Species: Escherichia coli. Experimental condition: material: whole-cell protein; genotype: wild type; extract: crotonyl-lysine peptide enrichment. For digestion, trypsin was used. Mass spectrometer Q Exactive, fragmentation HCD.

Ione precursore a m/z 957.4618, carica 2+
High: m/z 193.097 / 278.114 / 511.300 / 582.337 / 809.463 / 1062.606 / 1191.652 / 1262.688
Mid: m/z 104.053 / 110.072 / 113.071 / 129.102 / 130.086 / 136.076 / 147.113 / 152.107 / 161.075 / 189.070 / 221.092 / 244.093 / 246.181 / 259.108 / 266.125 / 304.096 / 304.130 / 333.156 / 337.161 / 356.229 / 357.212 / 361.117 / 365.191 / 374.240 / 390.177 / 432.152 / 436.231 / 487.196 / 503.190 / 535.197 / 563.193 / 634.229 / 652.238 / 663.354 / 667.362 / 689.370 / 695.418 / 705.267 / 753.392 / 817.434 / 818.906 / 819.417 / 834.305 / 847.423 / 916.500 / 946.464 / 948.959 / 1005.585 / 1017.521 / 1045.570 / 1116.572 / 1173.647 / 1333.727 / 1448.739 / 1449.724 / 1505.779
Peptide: GYGMGDAAEGK[Crotonyl]NIAHQVK
Posterior probability: 99%
Error: -0.6 ppm
Matched intensity: 84%
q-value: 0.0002
Protein's organism: Escherichia coli
Measured neutral mass: 1912.909 Da
Order not fixed by the main ion series: G1-Y2
Explained peaks: 104.053 -> immonium M | 110.072 -> immonium H | 129.102 -> y1-H2O+ | 130.086 -> y1-NH3+ | 136.076 -> immonium Y | 147.113 -> y1+ | 161.075 -> int GM-CO | 189.070 -> int GM | 193.097 -> a2+ | 221.092 -> b2+ | 244.093 -> int GDA | 246.181 -> y2+ | 266.125 -> int HQ | 278.114 -> b3+ | 304.096 -> int MGD | 337.161 -> int AHQ | 356.229 -> y3-H2O+ | 357.212 -> y3-NH3+ | 361.117 -> int GMGD | 365.191 -> int HQV | 374.240 -> y3+ | 436.231 -> int NIAH | 511.300 -> y4+ | 563.193 -> b6-H2O+ | 582.337 -> y5+ | 634.229 -> b7-H2O+ | 652.238 -> b7+ | 667.362 -> y12++ | 695.418 -> y6+ | 705.267 -> b8-H2O+ | 753.392 -> y14++ | 809.463 -> y7+ | 818.906 -> y15++ | 834.305 -> b9-H2O+ | 847.423 -> y16++ | 948.959 -> prec-NH3++ | 1005.585 -> y8+ | 1045.570 -> y9-NH3+ | 1062.606 -> y9+ | 1173.647 -> y10-H2O+ | 1191.652 -> y10+ | 1262.688 -> y11+ | 1333.727 -> y12+ | 1448.739 -> y13+ | 1505.779 -> y14+